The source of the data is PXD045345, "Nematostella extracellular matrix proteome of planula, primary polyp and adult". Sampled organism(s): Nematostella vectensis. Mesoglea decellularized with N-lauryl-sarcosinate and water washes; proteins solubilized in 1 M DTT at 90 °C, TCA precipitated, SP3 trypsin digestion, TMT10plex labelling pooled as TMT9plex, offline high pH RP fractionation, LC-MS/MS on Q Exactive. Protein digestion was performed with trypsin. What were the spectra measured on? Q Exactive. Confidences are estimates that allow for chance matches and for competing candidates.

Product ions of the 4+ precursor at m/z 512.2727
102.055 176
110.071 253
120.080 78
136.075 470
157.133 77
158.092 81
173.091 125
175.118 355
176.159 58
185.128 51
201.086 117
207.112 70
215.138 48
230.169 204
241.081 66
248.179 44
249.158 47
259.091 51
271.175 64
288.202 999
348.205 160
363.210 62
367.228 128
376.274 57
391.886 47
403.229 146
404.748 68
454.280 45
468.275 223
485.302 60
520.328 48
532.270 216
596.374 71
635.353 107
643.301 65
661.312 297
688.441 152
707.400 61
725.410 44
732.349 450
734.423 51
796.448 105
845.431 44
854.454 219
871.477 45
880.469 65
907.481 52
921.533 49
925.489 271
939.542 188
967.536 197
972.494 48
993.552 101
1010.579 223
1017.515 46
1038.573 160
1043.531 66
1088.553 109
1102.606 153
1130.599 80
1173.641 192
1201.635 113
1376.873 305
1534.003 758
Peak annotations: 175.118 is y1 +R, 288.202 is y2 +L, 403.229 is y3 +D, 532.270 is y4 +E, 661.312 is y5 +E, 732.349 is y6 +A, 845.431 is y7 +I, 596.374 is b3 +HTK(tmt), 725.410 is b4 +E, 363.210 is b4(2+), 854.454 is b5 +E, 967.536 is b6 +I, 1130.599 is b7 +Y, 1201.635 is b8 +A, 158.092 is y1-17, 271.175 is y2-17, 643.301 is y5-18, 707.400 is b4-18, 939.542 is a6, 1102.606 is a7, 1173.641 is a8, 157.133 is int. AI-28, 173.091 is int. AE-28, 185.128 is int. AI, 201.086 is int. AE, 241.081 is int. EE-18, 259.091 is int. EE, 102.055 is imm E, 110.071 is imm H, 136.075 is imm Y, 230.169 is cleaved tag
Suggested sequence: HTK(tmt)EEIYAIAEEDLR [firm, 99%]
Modified residues: a TMT 6/10/11-plex tag on K3; Elemental formula: C87[13C]4H145N22[15N]O30; Calculated mass: 2045.0632 Da; Precursor error: -0.7 ppm; Matched intensity: 59%; Bonds covered: 12 of 14; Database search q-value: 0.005; Organism: Nematostella vectensis; Neutral mass: 2045.062 Da